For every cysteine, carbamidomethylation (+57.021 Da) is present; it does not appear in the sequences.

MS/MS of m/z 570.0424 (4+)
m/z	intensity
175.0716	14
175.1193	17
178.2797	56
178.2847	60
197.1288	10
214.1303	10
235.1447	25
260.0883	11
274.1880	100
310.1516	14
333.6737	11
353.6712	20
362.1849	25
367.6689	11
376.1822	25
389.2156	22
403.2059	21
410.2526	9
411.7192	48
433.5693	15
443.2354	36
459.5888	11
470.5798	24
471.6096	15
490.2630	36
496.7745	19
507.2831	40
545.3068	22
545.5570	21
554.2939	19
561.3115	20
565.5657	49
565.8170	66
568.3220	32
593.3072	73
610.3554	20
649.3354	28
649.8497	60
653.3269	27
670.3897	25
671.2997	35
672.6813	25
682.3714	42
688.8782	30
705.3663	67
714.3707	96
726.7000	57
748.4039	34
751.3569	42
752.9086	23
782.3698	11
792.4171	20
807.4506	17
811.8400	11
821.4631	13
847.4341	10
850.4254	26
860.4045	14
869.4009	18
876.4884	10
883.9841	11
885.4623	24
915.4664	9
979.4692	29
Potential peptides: {"VYRM(+15.99)QGVEIGDKHVEVM(+15.99)VR": 0.99}
Modifications: oxidation on M4 and oxidation on M17
Formula: C97H161N29O30S2
Monoisotopic mass: 2276.1406 Da
Precursor error: -0.0 ppm
Intensity explained: 50%
Residues the ladder does not order: Y2-Q5, G10-D11, E15-M17
Peak labels:
| m/z | ion |
|---|---|
| 175.12 | y1 |
| 235.14 | a2 |
| 274.19 | y2 |
| 367.67 | b6-NH3^2 |
| 376.18 | b6^2 |
| 433.57 | y11^3 |
| 443.24 | y7^2 |
| 507.28 | y8^2 |
| 561.31 | y10-CH4SO^2 |
| 593.31 | y10^2 |
| 649.34 | y5 |
| 649.85 | y11^2 |
| 682.37 | y12-CH4SO^2 |
| 705.37 | y12-H2O^2 |
| 714.37 | y12^2 |
| 726.70 | y18^3 |
| 748.40 | y6 |
| 751.36 | b6 |
| 792.42 | y14^2 |
| 821.46 | y7-CH4SO |
| 847.43 | y15-H2O^2 |
| 850.43 | b7 |
| 885.46 | y7 |
| 915.47 | b8-CH4SO |
| 979.47 | b8 |

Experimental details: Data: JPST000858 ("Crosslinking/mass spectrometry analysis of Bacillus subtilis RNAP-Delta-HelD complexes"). The sample: organism: Bacillus subtilis; material: purified RNA polymerase complex; genotype: RNAP from helD and rpoE (delta) deletion strain; treatment: HelD added; extract: SEC-enriched crosslinked peptides; fraction: SEC fraction 8. Cleaved with trypsin. Acquired on Orbitrap Fusion Lumos.